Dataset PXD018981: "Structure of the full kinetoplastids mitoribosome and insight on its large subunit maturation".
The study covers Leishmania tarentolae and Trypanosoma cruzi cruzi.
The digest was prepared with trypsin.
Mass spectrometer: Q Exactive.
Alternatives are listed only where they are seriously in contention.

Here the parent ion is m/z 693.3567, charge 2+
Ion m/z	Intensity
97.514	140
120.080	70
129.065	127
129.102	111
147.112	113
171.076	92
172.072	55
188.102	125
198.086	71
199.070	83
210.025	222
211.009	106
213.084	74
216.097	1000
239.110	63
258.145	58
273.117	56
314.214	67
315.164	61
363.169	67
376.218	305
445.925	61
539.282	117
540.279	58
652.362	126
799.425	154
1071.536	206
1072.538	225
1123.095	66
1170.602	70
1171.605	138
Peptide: TNVGSQFLYTQK [confident]
Modifications: none
Precursor error: +0.1 ppm
Intensity explained: 69%
Bond coverage: 7 of 11
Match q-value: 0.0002
Annotation: 120.080: immonium F; 129.102: y1-18; 147.112: y1; 188.102: a2; 198.086: b2-18; 199.070: b2-17; 216.097: b2; 258.145: y2-17; 273.117: int GSQ; 315.164: b3; 376.218: y3; 539.282: y4; 652.362: y5; 799.425: y6; 1071.536: y9; 1072.538: y9 iso1; 1170.602: y10